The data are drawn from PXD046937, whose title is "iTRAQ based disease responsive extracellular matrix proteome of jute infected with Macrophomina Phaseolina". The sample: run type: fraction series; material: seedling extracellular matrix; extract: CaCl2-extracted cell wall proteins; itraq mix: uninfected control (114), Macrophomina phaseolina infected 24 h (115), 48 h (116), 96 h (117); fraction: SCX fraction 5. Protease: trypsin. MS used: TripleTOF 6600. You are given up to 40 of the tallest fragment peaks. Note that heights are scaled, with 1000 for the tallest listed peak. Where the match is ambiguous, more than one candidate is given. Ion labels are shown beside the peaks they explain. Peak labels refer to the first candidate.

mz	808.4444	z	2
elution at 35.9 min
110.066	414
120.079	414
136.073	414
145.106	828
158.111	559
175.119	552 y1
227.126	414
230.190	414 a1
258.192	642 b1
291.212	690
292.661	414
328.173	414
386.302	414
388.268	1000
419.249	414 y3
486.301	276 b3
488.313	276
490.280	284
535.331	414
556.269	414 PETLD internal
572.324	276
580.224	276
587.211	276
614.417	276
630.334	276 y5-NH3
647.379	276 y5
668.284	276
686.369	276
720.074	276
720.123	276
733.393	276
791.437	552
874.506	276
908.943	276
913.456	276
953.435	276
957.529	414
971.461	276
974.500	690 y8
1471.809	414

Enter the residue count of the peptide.
Number of residues: 13.

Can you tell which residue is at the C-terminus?
R = arginine.

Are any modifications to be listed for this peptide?
Yes. What should be reported: an iTRAQ 4-plex tag on the N-terminus.

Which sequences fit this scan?
[iTRAQ4plex]-LIDGVPETLDMLR
How sure: secure
Close rivals: none in contention